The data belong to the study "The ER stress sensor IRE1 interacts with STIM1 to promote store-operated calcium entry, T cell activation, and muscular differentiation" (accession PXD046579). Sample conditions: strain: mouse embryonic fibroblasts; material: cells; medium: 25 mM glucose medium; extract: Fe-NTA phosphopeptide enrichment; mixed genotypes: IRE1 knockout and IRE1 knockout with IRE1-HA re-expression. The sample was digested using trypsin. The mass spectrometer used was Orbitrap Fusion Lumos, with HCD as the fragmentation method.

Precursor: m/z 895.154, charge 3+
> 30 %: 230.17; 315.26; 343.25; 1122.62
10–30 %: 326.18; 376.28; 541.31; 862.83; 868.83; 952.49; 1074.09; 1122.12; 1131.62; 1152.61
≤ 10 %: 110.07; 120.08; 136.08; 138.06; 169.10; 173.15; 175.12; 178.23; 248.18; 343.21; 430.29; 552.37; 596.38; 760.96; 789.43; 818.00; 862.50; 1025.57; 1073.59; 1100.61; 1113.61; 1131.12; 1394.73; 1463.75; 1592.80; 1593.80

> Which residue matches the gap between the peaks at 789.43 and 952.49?
Between the peaks lies a gap of 163.06, matching tyrosine (Y), for which the residue mass is 163.06.

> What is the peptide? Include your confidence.
1. [+229.1629]-LPPK[+229.1629]VES[+79.9663]LESLYFTPTPAR (confidence 0.99)

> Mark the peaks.
120.08 imm(F)
136.08 imm(Y)
169.10 internal-PA
175.12 y1+
230.17 tag ion
315.26 a1+
326.18 y3-NH3+
343.21 y3+
343.25 b1+
541.31 y5+
552.37 internal-PPK[+229.1629]
596.38 b7-H3PO4++
760.96 b10-H3PO4++
789.43 y7+
862.50 precursor-H3PO4+++
952.49 y8+
1073.59 y17-H3PO4++
1122.12 y18-H3PO4++
1122.62 y18-H3PO4++ isotope
1152.61 y10+
1394.73 y12+
1463.75 y13-H3PO4+
1592.80 y14-H3PO4+
1593.80 y14-H3PO4+ isotope

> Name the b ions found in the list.
b1.

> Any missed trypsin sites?
1 found, after K4.

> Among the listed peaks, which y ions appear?
y1, y3, y5, y7, y8, y10 and y12.